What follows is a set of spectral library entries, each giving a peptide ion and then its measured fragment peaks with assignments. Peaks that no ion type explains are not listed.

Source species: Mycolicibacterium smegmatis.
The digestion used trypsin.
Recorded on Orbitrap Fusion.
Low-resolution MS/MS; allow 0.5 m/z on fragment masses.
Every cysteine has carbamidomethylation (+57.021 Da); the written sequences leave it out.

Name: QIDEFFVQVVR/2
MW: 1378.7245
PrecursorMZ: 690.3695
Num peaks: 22
120.22 19 Imm-F
175.10 43 y1
214.19 76 a2
224.11 14 b2-18
225.05 17 b2-17
242.24 22 b2
274.16 19 y2
339.17 25 b3-18
340.17 43 b3-17
373.26 29 y3
469.22 15 b4-17
501.35 35 y4
600.32 47 y5
616.24 18 b5-17
681.42 47 precursor-18^2
747.53 69 y6
748.50 19 y6 13C
894.58 62 y7
895.53 40 y7 13C
1023.53 36 y8
1138.58 100 y9
1139.64 34 y9 13C
Conf.: 0.99

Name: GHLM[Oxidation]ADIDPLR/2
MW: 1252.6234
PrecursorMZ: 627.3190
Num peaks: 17
167.05 17 a2
175.06 22 y1
178.08 14 b2-17
195.09 69 b2
290.12 8 b3-18
308.17 28 b3
368.29 8 y3-17
385.30 100 y3
386.27 13 y3 13C
455.17 10 b4
613.45 14 y5
711.32 7 y6-17
728.44 8 y6
729.49 5 y6 13C
799.49 12 y7
946.54 8 y8
1059.66 6 y9
Conf.: 0.99